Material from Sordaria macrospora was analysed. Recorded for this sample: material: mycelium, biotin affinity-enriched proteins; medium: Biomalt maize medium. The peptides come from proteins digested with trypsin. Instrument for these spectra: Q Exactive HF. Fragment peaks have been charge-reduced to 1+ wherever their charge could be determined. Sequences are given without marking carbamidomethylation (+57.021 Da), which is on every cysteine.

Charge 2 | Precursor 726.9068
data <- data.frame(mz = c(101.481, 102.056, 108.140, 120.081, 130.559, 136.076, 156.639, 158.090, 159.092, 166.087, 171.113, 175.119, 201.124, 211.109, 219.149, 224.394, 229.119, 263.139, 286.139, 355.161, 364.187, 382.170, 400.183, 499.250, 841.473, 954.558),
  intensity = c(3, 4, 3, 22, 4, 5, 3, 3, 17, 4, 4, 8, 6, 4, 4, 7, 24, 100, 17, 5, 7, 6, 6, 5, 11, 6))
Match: (+27.99)-SLGNVIDPLDIIR
Confidence in the match: moderate, 75%
Alternative assignments: S(+27.99)LGNVIDPLDIIR, very low, 10%
The site of the modification is ambiguous.
Organism: Sordaria macrospora
Measured neutral mass: 1451.799 Da
What each peak is for the leading candidate: y1 at 175.119 | y7 at 841.473 | y8 at 954.558 | b2 at 229.119 | b3 at 286.139 | b4 at 400.183 | b5 at 499.250 | y1-NH3 at 158.090 | b2-H2O at 211.109 | b4-H2O at 382.170 | a2 at 201.124